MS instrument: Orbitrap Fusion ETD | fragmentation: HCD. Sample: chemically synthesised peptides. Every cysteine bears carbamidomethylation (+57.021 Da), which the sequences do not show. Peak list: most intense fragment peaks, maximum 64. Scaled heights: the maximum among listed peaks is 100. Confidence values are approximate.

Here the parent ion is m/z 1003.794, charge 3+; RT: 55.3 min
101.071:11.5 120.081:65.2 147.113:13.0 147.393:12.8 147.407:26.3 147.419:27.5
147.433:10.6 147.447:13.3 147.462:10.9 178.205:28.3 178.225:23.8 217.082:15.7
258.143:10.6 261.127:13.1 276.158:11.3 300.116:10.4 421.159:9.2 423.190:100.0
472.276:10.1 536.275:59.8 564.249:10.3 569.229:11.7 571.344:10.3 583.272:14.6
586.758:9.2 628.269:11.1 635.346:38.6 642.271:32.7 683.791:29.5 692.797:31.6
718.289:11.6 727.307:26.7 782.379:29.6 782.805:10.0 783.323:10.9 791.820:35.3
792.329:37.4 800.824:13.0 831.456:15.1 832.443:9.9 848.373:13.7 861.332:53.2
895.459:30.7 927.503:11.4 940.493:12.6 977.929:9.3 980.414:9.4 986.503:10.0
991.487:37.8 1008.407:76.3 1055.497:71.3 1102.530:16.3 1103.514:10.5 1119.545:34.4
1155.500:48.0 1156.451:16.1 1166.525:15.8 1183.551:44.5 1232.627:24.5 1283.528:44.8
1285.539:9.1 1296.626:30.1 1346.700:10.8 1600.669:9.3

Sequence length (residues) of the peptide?
Peptide length = 25 residues.

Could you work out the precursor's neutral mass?
The value is 3008.360 Da, the product of (m/z − 1.00728) and 3.

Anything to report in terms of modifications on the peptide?
Yes (oxidation on M20 and oxidation on M23).

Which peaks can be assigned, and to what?
- Imm-Q, 101.07
- Imm-F, 120.08
- y_1, 147.11
- b_2, 217.08
- y_2-H2O, 258.14
- LM(ox) internal, 261.13
- y_2, 276.16
- CLM(ox) internal, 421.16
- y_3, 423.19
- y_4-CH4SO, 472.28
- y_4, 536.28
- b_6, 569.23
- y_5-CH4SO, 571.34
- y_9-H2O++, 583.27
- y_5, 635.35
- b_11++, 642.27
- b_12-H2O++, 683.79
- b_12++, 692.80
- b_13-H2O++, 727.31
- y_6, 782.38
- b_14-H2O++, 791.82
- b_14-NH3++, 792.33
- b_14++, 800.82
- y_7-CH4SO, 831.46
- b_15-H2O++, 848.37
- b_8, 861.33
- y_7, 895.46
- b_17++, 977.93
- a_9, 980.41
- y_8-CH4SO, 991.49
- b_9, 1008.41
- y_8, 1055.50
- y_9-CH4SO, 1119.55
- b_10, 1155.50
- y_9-NH3, 1166.53
- y_9, 1183.55
- y_10-CH4SO, 1232.63
- b_11, 1283.53
- y_10, 1296.63
- b_14, 1600.67

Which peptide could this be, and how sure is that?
{"SEGAHSYEFFQTSELLQCLM(ox)VLM(ox)EK": "confident"}